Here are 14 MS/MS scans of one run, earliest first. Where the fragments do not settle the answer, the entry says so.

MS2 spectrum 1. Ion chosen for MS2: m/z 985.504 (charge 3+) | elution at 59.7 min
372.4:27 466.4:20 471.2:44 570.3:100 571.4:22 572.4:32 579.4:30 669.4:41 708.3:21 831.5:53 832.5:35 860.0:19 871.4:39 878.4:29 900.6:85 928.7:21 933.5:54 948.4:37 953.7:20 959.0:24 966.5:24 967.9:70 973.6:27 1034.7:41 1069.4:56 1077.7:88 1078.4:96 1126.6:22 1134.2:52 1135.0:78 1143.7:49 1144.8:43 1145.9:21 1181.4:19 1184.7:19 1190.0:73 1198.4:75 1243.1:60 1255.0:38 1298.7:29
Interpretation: GVTTSLQISGDHSIN(+0.98)ATQPSKPYAEPVR (prob. 60%); alternatively GVTTSLQISGDHSINATQ(+0.98)PSKPYAEPVR (prob. 25%); alternatively another sequence or form (prob. 15%)
Protein: Rho GTPase-activating protein 29 (ARHGAP29, Q52LW3)
Position in protein: 1106-1133
Organism: Homo sapiens
Assignments (best match):
1078.4 y20^2
1135.0 y21^2
1198.4 y22^2
831.5 y7
1143.7 y10
1144.8 y10 13C
1034.7 y19^2
1255.0 y23^2
948.4 y17^2
832.5 y7 13C
572.4 y10^2
1298.7 y24^2
966.5 y27^3
1126.6 y10-NH3

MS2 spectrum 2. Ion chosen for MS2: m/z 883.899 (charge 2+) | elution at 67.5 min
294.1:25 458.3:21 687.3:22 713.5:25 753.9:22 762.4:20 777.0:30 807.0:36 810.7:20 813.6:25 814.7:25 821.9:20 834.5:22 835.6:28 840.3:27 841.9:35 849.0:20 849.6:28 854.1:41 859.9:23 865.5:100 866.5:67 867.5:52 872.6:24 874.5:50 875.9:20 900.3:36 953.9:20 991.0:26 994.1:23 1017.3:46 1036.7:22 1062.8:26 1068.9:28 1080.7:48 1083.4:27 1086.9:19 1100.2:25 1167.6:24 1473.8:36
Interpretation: ISGNLDSPEGGFDAIM(+15.99)Q (prob. 40%); alternatively another sequence or form (prob. 60%)
Assignments:
874.5 p-H2O^2
1080.7 y10
854.1 y8
1473.8 b15
294.1 y2
1167.6 y11
687.3 b7

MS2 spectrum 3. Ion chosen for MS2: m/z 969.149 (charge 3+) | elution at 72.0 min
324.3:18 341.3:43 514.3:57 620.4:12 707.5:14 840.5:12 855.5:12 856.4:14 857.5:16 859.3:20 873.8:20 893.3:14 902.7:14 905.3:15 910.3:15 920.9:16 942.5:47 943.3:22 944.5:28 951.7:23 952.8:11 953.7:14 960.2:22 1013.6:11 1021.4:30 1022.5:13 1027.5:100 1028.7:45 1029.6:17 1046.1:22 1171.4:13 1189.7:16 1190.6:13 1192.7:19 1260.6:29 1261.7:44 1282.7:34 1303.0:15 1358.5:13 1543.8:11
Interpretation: GPQSNYGGPYPAAPTFGSQPGPPQPLPPK via the M+1 peak (prob. 60%); alternatively another sequence or form (prob. 40%)
Assignments:
1027.5 y10
514.3 y10^2
942.5 y19^2
1028.7 y10 13C
341.3 y3
1282.7 b26^2
1021.4 b10
1260.6 b13
324.3 b6^2 or y3-NH3
1189.7 b12
856.4 y8-NH3
1022.5 b10 13C
1190.6 b12 13C
840.5 b9-H2O
855.5 y8-H2O

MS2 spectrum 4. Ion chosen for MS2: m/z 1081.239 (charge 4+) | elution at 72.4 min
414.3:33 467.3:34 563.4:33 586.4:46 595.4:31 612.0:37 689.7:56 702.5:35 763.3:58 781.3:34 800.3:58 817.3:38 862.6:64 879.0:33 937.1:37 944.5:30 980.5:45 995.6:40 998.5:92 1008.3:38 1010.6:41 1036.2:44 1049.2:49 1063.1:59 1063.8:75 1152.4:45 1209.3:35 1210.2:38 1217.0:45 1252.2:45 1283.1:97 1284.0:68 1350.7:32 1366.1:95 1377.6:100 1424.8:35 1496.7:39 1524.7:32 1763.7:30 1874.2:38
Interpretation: SSISSVLKDPDSNPYSLLDNTESDQTADTDASESHHSTNR via the M+1 peak (prob. 50%); alternatively another sequence or form (prob. 50%)
Assignments:
1283.1 b24^2
1366.1 y25^2
1152.4 y21^2
1209.3 y22^2
563.4 y10^2
879.0 y16^2

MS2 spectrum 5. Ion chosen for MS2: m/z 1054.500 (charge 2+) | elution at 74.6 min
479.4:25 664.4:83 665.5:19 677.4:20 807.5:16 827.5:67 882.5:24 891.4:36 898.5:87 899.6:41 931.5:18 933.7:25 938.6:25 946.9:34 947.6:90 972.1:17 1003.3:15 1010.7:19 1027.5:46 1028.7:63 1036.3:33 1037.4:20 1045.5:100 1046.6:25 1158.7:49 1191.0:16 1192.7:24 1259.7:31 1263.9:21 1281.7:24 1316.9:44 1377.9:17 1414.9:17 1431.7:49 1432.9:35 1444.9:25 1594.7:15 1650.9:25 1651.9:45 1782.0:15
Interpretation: DVLEGYN(+0.98)GTIFAYGQTSSGK (prob. 90%)
Elemental formula: C93H138N22O34
Bond coverage: 11 of 19
Assignments:
947.6 y18^2
898.5 y9
664.4 y7
827.5 y8
1431.7 y14
1158.7 y11
1651.9 y16
1316.9 y13
899.6 y9 13C
1432.9 y14 13C
1259.7 y12
1444.9 b13
479.4 y5
938.6 y18-H2O^2
1192.7 b11-H2O
1281.7 b12
677.4 b6
665.5 y7 13C
1594.7 y15

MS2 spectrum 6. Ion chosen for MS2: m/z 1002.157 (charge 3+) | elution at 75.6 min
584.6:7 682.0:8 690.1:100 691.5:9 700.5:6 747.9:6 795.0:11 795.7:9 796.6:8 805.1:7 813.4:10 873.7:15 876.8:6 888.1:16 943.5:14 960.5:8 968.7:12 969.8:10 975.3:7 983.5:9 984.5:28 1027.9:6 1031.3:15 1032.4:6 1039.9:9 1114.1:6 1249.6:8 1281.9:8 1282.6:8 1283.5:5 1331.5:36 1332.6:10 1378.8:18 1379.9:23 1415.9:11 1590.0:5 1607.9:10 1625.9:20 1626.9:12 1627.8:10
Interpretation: ENVPENSRPATGYPLPPQIFNESQYR via the M+1 peak (prob. 75%); alternatively ENVPENSRPATGYPLPPQ(+0.98)IFNESQYR (prob. 10%); alternatively another sequence or form (prob. 15%)
Protein: Adapter SH3BGRL (SH3BGRL, O75368)
Position in protein: 51-76
Organism: Homo sapiens
Assignments (best match):
690.1 y11^2
1331.5 y23^2
1625.9 b15
1378.8 y11
888.1 y23^3
1031.3 b19^2
943.5 y7
1626.9 b15 13C
795.0 y13^2
813.4 b15^2
1607.9 b15-H2O
1039.9 y18^2
1281.9 y10
1282.6 y22^2
747.9 b14-H2O^2
876.8 y14^2

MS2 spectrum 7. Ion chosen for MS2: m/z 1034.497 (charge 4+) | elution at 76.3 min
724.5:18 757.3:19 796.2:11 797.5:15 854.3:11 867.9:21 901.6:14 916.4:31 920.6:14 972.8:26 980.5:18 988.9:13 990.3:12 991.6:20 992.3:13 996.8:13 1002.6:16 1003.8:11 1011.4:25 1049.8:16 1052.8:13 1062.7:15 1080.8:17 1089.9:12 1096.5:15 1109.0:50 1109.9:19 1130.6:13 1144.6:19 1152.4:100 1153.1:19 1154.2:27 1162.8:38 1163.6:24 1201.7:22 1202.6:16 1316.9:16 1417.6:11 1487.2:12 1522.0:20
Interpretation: LSAEYEKVELPSEEQVSGSQ(+0.98)GPSEEKPAPLATEVFDEK (prob. 70%); alternatively LSAEYEKVELPSEEQ(+0.98)VSGSQGPSEEKPAPLATEVFDEK (prob. 5%); alternatively another sequence or form (prob. 25%)
Assignments (best match):
1152.4 y22^2
1109.0 y21^2
1162.8 b10
916.4 b16^2
972.8 y18^2
1163.6 b10 13C
1080.8 y20^2
1049.8 b9
1316.9 y12
920.6 b8 or y8-H2O
996.8 b28^3
988.9 b18^2

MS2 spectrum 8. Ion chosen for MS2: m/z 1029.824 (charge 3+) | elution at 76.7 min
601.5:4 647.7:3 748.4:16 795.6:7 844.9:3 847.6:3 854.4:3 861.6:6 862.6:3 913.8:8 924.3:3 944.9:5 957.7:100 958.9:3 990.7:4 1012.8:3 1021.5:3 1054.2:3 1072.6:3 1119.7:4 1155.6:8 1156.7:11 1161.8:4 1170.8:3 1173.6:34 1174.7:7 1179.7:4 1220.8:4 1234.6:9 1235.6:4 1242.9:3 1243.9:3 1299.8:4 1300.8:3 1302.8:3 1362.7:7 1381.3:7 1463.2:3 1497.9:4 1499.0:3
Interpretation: NLVSWESQTQPQVQVQDEEITEDDLR via the M+1 peak (prob. 90%)
Elemental formula: C130H204N36O51
Bond coverage: 10 of 25
Protein: Syntaxin-7 (STX7, O15400)
Position in protein: 141-166
Organism: Homo sapiens
Assignments:
957.7 y16^2
1173.6 b10
748.4 y6
1156.7 b10-NH3
1234.6 y10
1155.6 b10-H2O
1362.7 y11
1174.7 b10 13C
795.6 y13^2
861.6 y7
1179.7 y20^2
1235.6 y10 13C
1497.9 b13
1119.7 y9
990.7 y8
1220.8 b21^2
1499.0 b13 13C
862.6 y7 13C

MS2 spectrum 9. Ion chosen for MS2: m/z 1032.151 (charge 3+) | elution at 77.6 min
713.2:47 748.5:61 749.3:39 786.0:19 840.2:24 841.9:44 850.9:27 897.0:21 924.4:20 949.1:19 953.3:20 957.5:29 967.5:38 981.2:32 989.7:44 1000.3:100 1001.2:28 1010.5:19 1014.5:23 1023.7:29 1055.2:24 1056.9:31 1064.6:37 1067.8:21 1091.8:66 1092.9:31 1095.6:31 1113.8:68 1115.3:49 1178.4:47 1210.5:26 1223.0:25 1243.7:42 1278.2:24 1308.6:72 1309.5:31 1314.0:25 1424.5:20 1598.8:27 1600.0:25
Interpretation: DSFEMEEVQSTEGEAPHVPATYQ(+0.98)LGLTK (prob. 45%); alternatively DSFEMEEVQSTEGEAPHVPATYQLGLTK via the M+1 peak (prob. 25%); alternatively DSFEMEEVQ(+0.98)STEGEAPHVPATYQLGLTK (prob. 5%); alternatively another sequence or form (prob. 25%)
Assignments (best match):
1308.6 y24^2
841.9 y16^2
967.5 b8
1064.6 y20^2
1095.6 b9
1598.8 b14
924.4 y8
1424.5 b26^2

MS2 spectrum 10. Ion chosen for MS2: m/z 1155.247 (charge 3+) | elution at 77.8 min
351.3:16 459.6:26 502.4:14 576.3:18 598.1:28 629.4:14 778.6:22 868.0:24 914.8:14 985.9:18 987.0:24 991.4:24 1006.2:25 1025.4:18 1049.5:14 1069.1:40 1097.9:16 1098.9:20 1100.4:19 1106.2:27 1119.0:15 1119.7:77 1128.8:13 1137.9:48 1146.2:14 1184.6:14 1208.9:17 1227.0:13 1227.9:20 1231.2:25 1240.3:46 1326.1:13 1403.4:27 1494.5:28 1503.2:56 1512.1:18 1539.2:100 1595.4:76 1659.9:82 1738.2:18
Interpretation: Q(+0.98)LQEQHYQQYMQQLYQVQLAQQQAALQK (prob. 20%); alternatively QLQEQHYQ(+0.98)QYMQQLYQVQLAQQQAALQK (prob. 10%); alternatively QLQEQHYQQ(+0.98)YMQQLYQVQLAQQQAALQK (prob. 10%); alternatively QLQ(+0.98)EQHYQQYMQQLYQVQLAQQQAALQK (prob. 10%); alternatively another sequence or form (prob. 50%)
Assignments (best match):
1539.2 b25^2
1119.7 b17^2
1595.4 b26^2
1503.2 b24^2
1240.3 b19^2
1494.5 b24-H2O^2
459.6 y4
1006.2 b15^2
868.0 b13^2
1098.9 y10
985.9 y9
1208.9 y11-H2O
914.8 y8
1184.6 b9
1326.1 y12
1227.0 y11

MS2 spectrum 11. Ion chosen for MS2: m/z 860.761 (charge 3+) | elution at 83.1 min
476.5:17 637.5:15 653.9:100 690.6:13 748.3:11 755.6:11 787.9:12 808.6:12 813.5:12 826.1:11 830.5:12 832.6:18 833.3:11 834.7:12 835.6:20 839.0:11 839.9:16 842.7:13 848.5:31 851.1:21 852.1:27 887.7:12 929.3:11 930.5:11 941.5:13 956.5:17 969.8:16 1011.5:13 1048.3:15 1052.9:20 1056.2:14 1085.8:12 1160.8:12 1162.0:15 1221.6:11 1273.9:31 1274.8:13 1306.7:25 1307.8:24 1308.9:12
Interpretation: NENPVDYTVQIPPSTTYAITPMK via the M+1 peak (prob. 45%); alternatively another sequence or form (prob. 55%)
Assignments:
653.9 y12^2
1273.9 b11
1306.7 y12
1307.8 y12 13C
1052.9 b19^2
832.6 b7
476.5 y4
637.5 b11^2
1274.8 b11 13C
1160.8 b10

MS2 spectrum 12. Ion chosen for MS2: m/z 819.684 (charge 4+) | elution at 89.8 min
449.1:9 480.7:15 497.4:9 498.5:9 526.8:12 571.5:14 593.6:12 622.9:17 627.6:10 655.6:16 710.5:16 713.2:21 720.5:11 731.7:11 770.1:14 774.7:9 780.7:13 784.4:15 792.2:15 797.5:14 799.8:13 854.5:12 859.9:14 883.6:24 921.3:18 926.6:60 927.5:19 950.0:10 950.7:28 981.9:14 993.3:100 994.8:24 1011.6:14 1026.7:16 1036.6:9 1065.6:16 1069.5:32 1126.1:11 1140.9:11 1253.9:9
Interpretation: LSVEAQAQVTLN(+0.98)GVSKPEAVLFPVSDWHPR (prob. 50%); alternatively LSVEAQ(+0.98)AQVTLNGVSKPEAVLFPVSDWHPR (prob. 10%); alternatively LSVEAQAQ(+0.98)VTLNGVSKPEAVLFPVSDWHPR (prob. 10%); alternatively LSVEAQAQVTLNGVSKPEAVLFPVSDWHPR via the M+1 peak (prob. 10%); alternatively another sequence or form (prob. 20%)
Protein: Integrin alpha-5 (ITGA5, P08648)
Position in protein: 784-813
Organism: Homo sapiens
Assignments (best match):
993.3 y8 or y27^3
926.6 b9
927.5 b9 13C
710.5 y5
655.6 y17^3
784.4 y21^3
797.5 y6
593.6 y15^3
1140.9 b11 or y9
627.6 y10^2
497.4 y8^2
1253.9 y10

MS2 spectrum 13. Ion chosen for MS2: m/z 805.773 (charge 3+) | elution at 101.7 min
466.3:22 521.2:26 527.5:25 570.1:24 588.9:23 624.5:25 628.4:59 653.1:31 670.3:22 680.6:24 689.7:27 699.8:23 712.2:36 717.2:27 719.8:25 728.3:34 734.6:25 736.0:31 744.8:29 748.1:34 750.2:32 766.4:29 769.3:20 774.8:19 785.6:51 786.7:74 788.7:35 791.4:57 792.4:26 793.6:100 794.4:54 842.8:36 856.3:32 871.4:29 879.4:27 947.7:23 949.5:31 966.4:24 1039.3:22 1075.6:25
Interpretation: none found

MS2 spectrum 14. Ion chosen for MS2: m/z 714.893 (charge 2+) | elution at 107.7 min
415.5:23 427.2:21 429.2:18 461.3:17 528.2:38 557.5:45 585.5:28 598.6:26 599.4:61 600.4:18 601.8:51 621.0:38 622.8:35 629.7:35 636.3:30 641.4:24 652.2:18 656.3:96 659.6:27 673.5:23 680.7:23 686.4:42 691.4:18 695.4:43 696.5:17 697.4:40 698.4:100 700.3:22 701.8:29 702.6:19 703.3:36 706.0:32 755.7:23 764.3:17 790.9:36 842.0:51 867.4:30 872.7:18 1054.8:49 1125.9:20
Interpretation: ALMLQGVDLLADAV (prob. 70%); alternatively another sequence or form (prob. 30%)
Assignments:
1054.8 b10
557.5 b5
706.0 p-H2O^2
1125.9 b11
872.7 y9
429.2 b4

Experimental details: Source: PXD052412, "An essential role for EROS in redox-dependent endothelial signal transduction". The sample material stems from Homo sapiens. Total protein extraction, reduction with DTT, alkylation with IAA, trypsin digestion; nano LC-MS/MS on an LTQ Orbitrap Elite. Experimental condition: strain: HUVEC; material: cells. Protease: trypsin. Which instrument and fragmentation? LTQ Orbitrap Elite and CID. Fragment tolerance: 0.5 m/z.